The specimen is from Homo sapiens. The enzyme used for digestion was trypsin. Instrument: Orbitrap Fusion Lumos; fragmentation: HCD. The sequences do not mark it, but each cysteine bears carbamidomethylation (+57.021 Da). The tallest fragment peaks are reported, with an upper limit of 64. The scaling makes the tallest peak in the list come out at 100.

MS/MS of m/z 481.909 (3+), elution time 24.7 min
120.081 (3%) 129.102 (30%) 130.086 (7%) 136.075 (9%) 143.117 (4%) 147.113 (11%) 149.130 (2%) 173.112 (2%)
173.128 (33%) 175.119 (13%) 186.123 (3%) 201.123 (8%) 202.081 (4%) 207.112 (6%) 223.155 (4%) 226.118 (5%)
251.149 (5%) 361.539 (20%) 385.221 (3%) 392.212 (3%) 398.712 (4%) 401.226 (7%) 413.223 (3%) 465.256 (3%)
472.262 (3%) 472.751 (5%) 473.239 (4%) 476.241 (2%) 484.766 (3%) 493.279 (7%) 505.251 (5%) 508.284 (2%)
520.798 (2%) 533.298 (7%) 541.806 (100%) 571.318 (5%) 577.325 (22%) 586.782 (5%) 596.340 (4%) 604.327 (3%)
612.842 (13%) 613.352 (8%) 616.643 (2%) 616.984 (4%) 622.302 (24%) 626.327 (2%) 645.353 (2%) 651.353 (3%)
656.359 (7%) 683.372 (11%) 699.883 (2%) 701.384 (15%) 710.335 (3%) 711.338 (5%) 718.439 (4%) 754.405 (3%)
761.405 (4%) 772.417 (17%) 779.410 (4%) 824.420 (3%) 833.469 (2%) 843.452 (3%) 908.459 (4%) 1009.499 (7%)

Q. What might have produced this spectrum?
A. TVAYTEQKMTSGK, probability 99%

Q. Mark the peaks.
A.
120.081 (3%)[unknown] 129.102 (30%)[y_1-H2O] 130.086 (7%)[y_1-NH3] 136.075 (9%)[imm. Y] 143.117 (4%)[unknown] 147.113 (11%)[y_1] 149.130 (2%)[unknown] 173.112 (2%)[unknown]
173.128 (33%)[a_2] 175.119 (13%)[unknown] 186.123 (3%)[y_2-H2O] 201.123 (8%)[b_2] 202.081 (4%)[unknown] 207.112 (6%)[unknown] 223.155 (4%)[unknown] 226.118 (5%)[unknown]
251.149 (5%)[unknown] 361.539 (20%)[unknown] 385.221 (3%)[unknown] 392.212 (3%)[y_4] 398.712 (4%)[unknown] 401.226 (7%)[unknown] 413.223 (3%)[unknown] 465.256 (3%)[unknown]
472.262 (3%)[unknown] 472.751 (5%)[unknown] 473.239 (4%)[unknown] 476.241 (2%)[p-NH3 3+] 484.766 (3%)[unknown] 493.279 (7%)[unknown] 505.251 (5%)[y_9 2+] 508.284 (2%)[unknown]
520.798 (2%)[unknown] 533.298 (7%)[unknown] 541.806 (100%)[unknown] 571.318 (5%)[unknown] 577.325 (22%)[unknown] 586.782 (5%)[y_10 2+] 596.340 (4%)[unknown] 604.327 (3%)[unknown]
612.842 (13%)[unknown] 613.352 (8%)[unknown] 616.643 (2%)[unknown] 616.984 (4%)[unknown] 622.302 (24%)[y_11 2+] 626.327 (2%)[unknown] 645.353 (2%)[unknown] 651.353 (3%)[y_6]
656.359 (7%)[unknown] 683.372 (11%)[unknown] 699.883 (2%)[unknown] 701.384 (15%)[unknown] 710.335 (3%)[unknown] 711.338 (5%)[unknown] 718.439 (4%)[unknown] 754.405 (3%)[unknown]
761.405 (4%)[y_7-H2O] 772.417 (17%)[unknown] 779.410 (4%)[y_7] 824.420 (3%)[unknown] 833.469 (2%)[unknown] 843.452 (3%)[unknown] 908.459 (4%)[y_8] 1009.499 (7%)[y_9]